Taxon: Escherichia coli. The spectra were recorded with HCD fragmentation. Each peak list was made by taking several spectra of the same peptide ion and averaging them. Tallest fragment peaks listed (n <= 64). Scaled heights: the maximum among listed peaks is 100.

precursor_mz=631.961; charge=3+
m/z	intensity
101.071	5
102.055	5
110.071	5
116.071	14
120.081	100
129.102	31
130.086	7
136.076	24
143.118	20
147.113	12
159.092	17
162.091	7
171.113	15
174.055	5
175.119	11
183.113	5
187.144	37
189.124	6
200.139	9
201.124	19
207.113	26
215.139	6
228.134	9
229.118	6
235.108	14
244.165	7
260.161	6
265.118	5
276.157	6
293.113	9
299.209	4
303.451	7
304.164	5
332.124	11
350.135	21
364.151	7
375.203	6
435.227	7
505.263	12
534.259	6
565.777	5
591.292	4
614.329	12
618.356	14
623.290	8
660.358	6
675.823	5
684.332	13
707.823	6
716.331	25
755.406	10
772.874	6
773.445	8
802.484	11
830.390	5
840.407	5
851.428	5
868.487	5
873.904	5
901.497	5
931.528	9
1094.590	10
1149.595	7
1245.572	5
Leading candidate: FSDIWDDM(ox)LHITQEK (99%)
Mods: oxidation on M8
Matched intensity: 60%
Backbone bonds with an ion: 11 of 14
What each peak is: 101.071 Q immonium; 102.055 E immonium; 110.071 H immonium; 120.081 F immonium; 129.102 y1-H2O; 130.086 y1-NH3; 147.113 y1; 159.092 W immonium; 187.144 internal IT-CO; 201.124 internal DI-CO; 207.113 a2; 215.139 internal IT; 229.118 internal DI; 235.108 b2; 276.157 y2; 332.124 b3-H2O; 350.135 b3; 505.263 y4; 565.777 y9²⁺; 591.292 y10-CH4SO²⁺; 623.290 y10²⁺; 684.332 y11-CH4SO²⁺; 707.823 y11-NH3²⁺; 716.331 y11²⁺; 755.406 y6; 772.874 y12²⁺; 830.390 y13²⁺; 868.487 y7; 873.904 y14²⁺; 1245.572 y10